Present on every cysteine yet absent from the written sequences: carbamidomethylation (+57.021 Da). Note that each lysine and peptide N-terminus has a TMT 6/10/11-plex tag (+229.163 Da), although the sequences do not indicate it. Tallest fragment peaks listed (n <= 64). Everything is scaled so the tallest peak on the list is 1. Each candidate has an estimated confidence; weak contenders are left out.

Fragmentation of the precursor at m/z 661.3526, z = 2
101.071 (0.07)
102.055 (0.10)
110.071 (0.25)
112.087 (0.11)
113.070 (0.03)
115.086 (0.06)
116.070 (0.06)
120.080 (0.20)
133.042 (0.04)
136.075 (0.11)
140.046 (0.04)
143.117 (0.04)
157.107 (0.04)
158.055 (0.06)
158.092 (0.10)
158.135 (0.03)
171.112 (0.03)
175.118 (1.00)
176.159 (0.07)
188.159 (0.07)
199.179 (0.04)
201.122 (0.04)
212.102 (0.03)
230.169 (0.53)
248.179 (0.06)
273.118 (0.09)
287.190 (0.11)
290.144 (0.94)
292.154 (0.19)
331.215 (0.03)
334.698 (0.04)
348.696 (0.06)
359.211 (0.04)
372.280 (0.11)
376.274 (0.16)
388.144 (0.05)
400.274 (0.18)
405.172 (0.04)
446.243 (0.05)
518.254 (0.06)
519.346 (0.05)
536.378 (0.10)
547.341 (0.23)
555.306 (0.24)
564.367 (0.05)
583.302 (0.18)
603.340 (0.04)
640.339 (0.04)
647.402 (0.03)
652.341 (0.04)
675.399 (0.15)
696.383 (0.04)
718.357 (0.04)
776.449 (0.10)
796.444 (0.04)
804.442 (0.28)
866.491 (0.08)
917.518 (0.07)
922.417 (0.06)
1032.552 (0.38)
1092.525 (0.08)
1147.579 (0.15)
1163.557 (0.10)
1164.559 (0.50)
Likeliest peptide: GLFQELDDR
How sure: 0.99
PTMs: only the fixed ones
Molecular formula: C55[13C]4H93N14[15N]O19
Observed mass: 1320.691 Da
Cleavage: one end was not made by the enzyme
Order taken from the database: none
Peak annotations: 175.118 y1; 290.144 y2; 405.172 y3; 518.254 y4; 922.417 y7; 287.190 b1; 400.274 b2; 547.341 b3; 675.399 b4; 804.442 b5; 917.518 b6; 1032.552 b7; 1147.579 b8; 157.107 y1-H2O; 158.092 y1-NH3; 273.118 y2-NH3; 388.144 y3-NH3; 372.280 a2; 519.346 a3; 647.402 a4; 776.449 a5; 652.341 precursor-H2O 2+; 101.071 immonium Q; 102.055 immonium E; 112.087 immonium R-NH3; 120.080 immonium F; 230.169 whole tag

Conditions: The biological material was derived from Nematostella vectensis. Sample details: material: decellularized mesoglea (extracellular matrix). Protease: trypsin. The spectra were recorded on Q Exactive.